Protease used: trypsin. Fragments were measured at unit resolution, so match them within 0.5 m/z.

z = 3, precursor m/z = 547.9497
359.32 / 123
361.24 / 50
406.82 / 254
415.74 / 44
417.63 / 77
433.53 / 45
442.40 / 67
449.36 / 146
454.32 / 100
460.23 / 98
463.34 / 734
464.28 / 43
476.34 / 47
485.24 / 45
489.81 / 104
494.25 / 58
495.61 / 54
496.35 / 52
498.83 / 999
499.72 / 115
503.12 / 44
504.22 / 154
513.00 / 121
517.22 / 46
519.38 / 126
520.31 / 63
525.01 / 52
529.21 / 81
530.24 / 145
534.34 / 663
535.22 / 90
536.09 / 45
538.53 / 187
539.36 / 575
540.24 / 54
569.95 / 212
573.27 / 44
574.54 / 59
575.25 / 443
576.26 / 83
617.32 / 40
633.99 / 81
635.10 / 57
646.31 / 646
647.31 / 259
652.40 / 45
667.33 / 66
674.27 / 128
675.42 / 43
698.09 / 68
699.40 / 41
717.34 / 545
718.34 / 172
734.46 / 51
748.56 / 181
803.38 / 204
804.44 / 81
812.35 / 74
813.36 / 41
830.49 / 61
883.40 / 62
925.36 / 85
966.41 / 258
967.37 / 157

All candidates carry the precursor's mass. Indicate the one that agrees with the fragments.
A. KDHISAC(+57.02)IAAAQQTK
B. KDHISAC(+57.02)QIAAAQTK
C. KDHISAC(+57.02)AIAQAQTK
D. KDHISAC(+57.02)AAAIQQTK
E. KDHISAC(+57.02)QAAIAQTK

Pick A, KDHISAC(+57.02)IAAAQQTK. Looking at matched b and y ions, we get 22 for A, 12 for B, 18 for C, 18 for D and 12 for E.

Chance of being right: 0.99
Annotated peaks: 498.83 b9(2+), 463.34 b8(2+), 534.34 b10(2+), 646.31 y6, 717.34 y7, 575.25 y5, 647.31 y6 M+1, 406.82 b7(2+) or y8-H2O(2+), 569.95 b11(2+), 748.56 b14(2+) or y14-H2O(2+), 718.34 y7 M+1, 504.22 y4, 359.32 y7(2+), 489.81 b9-H2O(2+), 454.32 b8-H2O(2+), 925.36 b8, 576.26 y5 M+1, 633.99 b12(2+), 812.35 b7, 830.49 y8, 494.25 b4, 652.40 b6, 415.74 y8(2+), 813.36 b7 M+1